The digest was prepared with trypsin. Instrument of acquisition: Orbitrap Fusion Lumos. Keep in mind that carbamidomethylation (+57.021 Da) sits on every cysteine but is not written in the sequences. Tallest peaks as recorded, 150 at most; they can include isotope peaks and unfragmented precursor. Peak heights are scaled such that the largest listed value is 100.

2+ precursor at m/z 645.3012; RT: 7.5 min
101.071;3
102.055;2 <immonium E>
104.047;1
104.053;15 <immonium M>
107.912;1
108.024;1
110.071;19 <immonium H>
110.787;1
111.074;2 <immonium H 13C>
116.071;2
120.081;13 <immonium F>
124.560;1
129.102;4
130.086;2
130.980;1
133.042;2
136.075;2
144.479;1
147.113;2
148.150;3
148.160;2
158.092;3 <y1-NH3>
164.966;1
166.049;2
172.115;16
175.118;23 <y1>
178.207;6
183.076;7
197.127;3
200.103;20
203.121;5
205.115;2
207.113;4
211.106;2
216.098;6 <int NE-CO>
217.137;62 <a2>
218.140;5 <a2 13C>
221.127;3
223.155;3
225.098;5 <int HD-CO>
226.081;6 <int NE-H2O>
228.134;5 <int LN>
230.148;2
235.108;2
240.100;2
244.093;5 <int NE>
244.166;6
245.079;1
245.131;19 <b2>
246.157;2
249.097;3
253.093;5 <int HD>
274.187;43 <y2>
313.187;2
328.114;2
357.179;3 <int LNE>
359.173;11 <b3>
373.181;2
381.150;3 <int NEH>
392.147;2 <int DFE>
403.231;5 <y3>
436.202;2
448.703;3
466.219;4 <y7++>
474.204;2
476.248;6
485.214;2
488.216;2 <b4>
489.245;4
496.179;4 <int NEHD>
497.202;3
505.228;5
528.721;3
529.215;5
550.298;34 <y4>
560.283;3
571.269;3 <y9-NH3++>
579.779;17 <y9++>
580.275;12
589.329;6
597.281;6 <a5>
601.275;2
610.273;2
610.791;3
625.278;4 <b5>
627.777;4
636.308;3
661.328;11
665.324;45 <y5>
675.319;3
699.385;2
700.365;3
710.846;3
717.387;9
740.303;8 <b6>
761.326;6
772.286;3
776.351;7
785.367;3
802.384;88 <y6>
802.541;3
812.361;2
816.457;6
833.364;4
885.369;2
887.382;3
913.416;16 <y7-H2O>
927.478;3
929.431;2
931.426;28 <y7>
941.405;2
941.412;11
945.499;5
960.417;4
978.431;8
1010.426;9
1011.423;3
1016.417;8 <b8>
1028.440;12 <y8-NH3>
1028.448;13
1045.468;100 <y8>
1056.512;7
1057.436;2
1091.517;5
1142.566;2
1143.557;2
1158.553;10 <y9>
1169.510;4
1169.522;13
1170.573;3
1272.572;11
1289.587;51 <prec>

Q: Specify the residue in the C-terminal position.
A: Arginine, symbol R.

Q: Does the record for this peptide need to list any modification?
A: No, there is none to report.

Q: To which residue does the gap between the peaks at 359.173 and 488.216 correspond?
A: Subtraction gives 129.043, which matches the residue mass of glutamate (E) (129.043).

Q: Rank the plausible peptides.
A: {"MLNEHDFEVR": "99%"}

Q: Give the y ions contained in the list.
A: y1, y2, y3, y4, y5, y6, y7, y8 and y9.

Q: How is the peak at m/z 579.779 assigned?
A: The peak at m/z 579.779 is y9++: the last 9 residues (LNEHDFEVR), charge 2+.